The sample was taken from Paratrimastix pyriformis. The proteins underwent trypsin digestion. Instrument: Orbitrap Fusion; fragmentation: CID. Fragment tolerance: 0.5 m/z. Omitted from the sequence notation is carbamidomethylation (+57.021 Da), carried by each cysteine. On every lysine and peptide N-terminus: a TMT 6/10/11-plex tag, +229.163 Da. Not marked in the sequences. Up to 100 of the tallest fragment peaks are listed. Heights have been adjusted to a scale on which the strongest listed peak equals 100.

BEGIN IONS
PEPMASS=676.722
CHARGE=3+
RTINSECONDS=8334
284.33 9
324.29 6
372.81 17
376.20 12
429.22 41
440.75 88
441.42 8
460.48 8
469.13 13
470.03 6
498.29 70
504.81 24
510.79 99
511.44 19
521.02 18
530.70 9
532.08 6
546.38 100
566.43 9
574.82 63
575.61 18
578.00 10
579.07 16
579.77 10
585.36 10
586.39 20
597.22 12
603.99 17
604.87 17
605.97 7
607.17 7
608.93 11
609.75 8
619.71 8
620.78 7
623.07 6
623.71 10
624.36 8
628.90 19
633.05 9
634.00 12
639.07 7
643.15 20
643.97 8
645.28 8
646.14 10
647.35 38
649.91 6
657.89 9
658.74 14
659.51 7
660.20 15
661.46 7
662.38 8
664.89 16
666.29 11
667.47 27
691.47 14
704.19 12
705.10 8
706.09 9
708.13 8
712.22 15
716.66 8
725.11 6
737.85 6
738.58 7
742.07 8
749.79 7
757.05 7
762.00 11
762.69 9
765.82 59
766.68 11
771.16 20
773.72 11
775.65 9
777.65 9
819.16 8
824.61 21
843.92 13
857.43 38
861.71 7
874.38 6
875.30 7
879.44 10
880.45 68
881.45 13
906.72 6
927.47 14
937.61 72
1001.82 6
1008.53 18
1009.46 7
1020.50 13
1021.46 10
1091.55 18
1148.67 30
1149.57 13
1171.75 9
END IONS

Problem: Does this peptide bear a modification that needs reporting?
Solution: None.

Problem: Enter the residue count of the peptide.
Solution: 17 residues.

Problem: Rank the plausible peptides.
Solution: AAFQPLYAGPADVPLLR
Confidence: 99%

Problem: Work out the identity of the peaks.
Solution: b8(2+) at 546.38, b7(2+) at 510.79, y8(2+) at 440.75, y9 at 937.61, y4 at 498.29, y8 at 880.45, b9(2+) at 574.82, b13(2+) at 765.82, b6(2+) at 429.22, b6 at 857.43, b4 at 647.35, b9 at 1148.67, y10(2+) at 504.81, y11(2+) at 586.39, y12(2+) at 643.15, b8 at 1091.55, y10 at 1008.53, y13(2+) at 691.47, b11(2+) at 658.74, b16(2+) at 927.47, y8 M+1 at 881.45, b9 M+1 at 1149.57, y9(2+) at 469.13, b7 at 1020.50, y5 at 597.22, b7 M+1 at 1021.46, y10 M+1 at 1009.46, b13-H2O(2+) at 757.05, b11-H2O(2+) at 649.91

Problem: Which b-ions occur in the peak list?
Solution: b4, b6, b7, b8, b9, b11, b13 and b16.

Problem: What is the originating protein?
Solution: PH domain-containing protein (PAPYR_3037, A0ABQ8UTV2), residues 1305 to 1321.

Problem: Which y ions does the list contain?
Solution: y4, y5, y8, y9, y10, y11, y12 and y13.